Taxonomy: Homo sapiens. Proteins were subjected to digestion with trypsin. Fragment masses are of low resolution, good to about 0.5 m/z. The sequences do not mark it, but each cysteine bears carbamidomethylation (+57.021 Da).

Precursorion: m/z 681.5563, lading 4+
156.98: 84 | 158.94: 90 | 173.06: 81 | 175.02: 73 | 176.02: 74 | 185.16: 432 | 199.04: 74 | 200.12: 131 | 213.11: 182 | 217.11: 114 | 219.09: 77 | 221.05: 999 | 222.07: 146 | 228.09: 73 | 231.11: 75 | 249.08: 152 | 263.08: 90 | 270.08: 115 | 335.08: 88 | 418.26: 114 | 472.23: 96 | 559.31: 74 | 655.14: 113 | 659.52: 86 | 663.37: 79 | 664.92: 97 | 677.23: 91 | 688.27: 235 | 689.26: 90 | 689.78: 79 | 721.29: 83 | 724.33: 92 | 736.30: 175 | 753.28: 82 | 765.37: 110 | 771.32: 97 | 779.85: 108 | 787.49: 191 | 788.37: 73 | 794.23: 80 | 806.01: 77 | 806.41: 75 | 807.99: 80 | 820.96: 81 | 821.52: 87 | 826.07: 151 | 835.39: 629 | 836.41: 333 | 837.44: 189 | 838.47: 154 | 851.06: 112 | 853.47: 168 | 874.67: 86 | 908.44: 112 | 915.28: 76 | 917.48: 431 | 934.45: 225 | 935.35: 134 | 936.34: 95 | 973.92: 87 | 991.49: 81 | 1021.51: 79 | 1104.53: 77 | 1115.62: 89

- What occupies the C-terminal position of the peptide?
  Residue: arginine (R).

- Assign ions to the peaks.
  175.02 y1 +R | 335.08 y2 +C | 472.23 y3 +H | 688.27 y5 +SE | 835.39 y6 +F | 418.26 y6 2+ | 934.45 y7 +V | 771.32 y12 2+ | 787.49 y19 3+ | 249.08 b2 +TF | 917.48 y7-NH3 | 231.11 b2-H2O | 221.05 a2 | 689.26 y5 M+1 | 836.41 y6 M+1 | 935.35 y7 M+1

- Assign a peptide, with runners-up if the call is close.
  TFDGDVFRFPGLCNYVFSEHCR 99%

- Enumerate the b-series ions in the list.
  b2.

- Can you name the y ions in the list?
  y1, y2, y3, y5, y6, y7, y12 and y19.